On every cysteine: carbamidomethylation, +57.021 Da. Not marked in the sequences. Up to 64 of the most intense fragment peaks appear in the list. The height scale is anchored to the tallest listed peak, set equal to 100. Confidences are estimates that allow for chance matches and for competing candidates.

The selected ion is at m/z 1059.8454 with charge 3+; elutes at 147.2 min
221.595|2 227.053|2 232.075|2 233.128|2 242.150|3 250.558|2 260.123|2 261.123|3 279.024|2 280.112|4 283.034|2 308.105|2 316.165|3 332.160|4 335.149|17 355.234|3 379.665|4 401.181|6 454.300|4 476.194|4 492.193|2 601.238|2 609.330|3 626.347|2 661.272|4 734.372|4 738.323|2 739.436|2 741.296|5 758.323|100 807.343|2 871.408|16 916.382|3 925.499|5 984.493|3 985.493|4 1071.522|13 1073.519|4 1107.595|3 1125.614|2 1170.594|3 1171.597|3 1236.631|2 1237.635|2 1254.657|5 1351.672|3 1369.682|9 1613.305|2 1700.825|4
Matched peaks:
335.149	y2 +CR
661.272	y5 +PND
758.323	y6 +P
379.665	y6 2+
871.408	y7 +L
984.493	y8 +L
1071.522	y9 +S
1170.594	y10 +V
242.150	b2 +QI
355.234	b3 +L
454.300	b4 +V
626.347	b6 +GD
739.436	b7 +I
925.499	b9 +GE
1125.614	b11 +TV
1254.657	b12 +E
1369.682	b13 +D
1700.825	b16 +PYA
741.296	y6-NH3
609.330	b6-NH3
1107.595	b11-H2O
1237.635	b12-NH3
1351.672	b13-H2O
232.075	internal-AC
233.128	internal-PY-CO
261.123	internal-PY
280.112	internal-CF-CO
308.105	internal-CF
332.160	internal-PYA
492.193	internal-PYAC
738.323	internal-PYACFV
1171.597	y10 M+1
Peptide: QILVGDIGETVEDPYACFVSLLPPNDCR (99%)
Mods: only the fixed ones; Elemental formula: C139H217N35O46S2; Calculated mass: 3176.5158 Da; Precursor error: -0.5 ppm; Matched intensity: 84%; Backbone bonds with an ion: 17 of 27; Protein: Cofilin 2 (muscle) (CFL2, A0A671YIH5); Protein's organism: Sparus aurata; Order not fixed by the main ion series: Q1-I2, G5-D6, G8-E9, T10-V11, P14-A16, C17-F18, P24-D26, C27-R28

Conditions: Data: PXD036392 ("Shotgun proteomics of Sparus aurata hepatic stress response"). The biological material was derived from Sparus aurata. Conditions of this sample: material: liver; trial: net handling; time: 45 days. Peptides were produced with trypsin as the protease. Spectrometer: Q Exactive.